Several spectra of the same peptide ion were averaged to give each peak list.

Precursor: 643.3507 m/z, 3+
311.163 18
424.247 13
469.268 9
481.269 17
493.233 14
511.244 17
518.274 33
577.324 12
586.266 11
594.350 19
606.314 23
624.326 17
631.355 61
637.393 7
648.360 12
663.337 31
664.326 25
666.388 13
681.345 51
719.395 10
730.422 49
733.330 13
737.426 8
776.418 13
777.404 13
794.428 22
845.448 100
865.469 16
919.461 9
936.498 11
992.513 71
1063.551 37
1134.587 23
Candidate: EAPVNIGLAAFDVLEEIK
Confidence: high, 99%
Other candidates: none in contention
Modifications: none
Monoisotopic mass: 1927.0302 Da
Peaks accounted for:
- 845.448: y7
- 992.513: y8
- 631.355: y5
- 681.345: b7
- 730.422: y6
- 1063.551: y9
- 518.274: y4
- 663.337: b7-H2O
- 664.326: b7-NH3
- 606.314: b6-H2O
- 1134.587: y10
- 794.428: b8
- 594.350: internal-PVNIGL
- 311.163: internal-PVN
- 511.244: b5
- 481.269: internal-PVNIG
- 624.326: b6
- 865.469: b9
- 493.233: b5-H2O
- 777.404: b8-NH3
- 776.418: b8-H2O
- 424.247: internal-PVNI
- 936.498: b10

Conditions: The sample originates from Zea mays. Fragmentation was carried out by CID.